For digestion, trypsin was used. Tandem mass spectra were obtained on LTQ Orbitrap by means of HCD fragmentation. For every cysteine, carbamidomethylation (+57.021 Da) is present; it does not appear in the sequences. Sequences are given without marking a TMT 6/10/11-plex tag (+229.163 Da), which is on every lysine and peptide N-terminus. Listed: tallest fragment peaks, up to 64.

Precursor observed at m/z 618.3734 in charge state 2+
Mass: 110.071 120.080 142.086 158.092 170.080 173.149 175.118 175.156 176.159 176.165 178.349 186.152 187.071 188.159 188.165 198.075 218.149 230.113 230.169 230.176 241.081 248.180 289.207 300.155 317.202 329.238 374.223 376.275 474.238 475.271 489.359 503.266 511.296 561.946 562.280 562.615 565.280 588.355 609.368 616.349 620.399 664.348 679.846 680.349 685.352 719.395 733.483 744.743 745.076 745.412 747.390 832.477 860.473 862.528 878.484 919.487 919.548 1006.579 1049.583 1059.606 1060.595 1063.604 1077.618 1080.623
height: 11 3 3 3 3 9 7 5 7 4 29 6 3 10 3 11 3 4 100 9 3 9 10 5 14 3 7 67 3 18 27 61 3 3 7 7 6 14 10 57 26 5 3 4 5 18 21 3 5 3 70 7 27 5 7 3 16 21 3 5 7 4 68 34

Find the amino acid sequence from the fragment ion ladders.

The precursor ion at m/z 618.3734 carries charge 2+, so its neutral mass is 1234.732 Da.

y series, read from the C-terminus, beginning at water plus a proton (19.018):
y1 376.275: +357.257 = K(+229.16)
y2 489.359: +113.084 = L/I
y3 620.399: +131.040 = M
y4 733.483: +113.084 = L/I
y5 862.528: +129.045 = E
y6 919.548: +57.020 = G
MH+ - last y ion: 316.19 = S with the terminal +229.16

For the b series, read from the N-terminus and start from a proton (1.007):
b1 317.202: +316.195 = S with the terminal +229.16
b2 374.223: +57.021 = G
b3 503.266: +129.043 = E
b4 616.349: +113.083 = L/I
b5 747.390: +131.041 = M
b6 860.473: +113.083 = L/I
Final b -> MH+ less water: 357.26 = K(+229.16)

Calculated mass 1234.736 Da; matched peptide SGELMIK. Caveat: nothing in these steps tells L from I.

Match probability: 99%
Identified fragments:
- 376.275: y1 +K
- 489.359: y2 +I
- 620.399: y3 +M
- 733.483: y4 +L
- 862.528: y5 +E
- 919.548: y6 +G
- 317.202: b1 +S
- 374.223: b2 +G
- 503.266: b3 +E
- 616.349: b4 +L
- 747.390: b5 +M
- 860.473: b6 +I
- 289.207: a1
- 475.271: a3
- 588.355: a4
- 719.395: a5
- 832.477: a6
- 609.368: prec-H2O 2+
- 187.071: GE internal
- 300.155: GEL internal
- 230.169: cleaved tag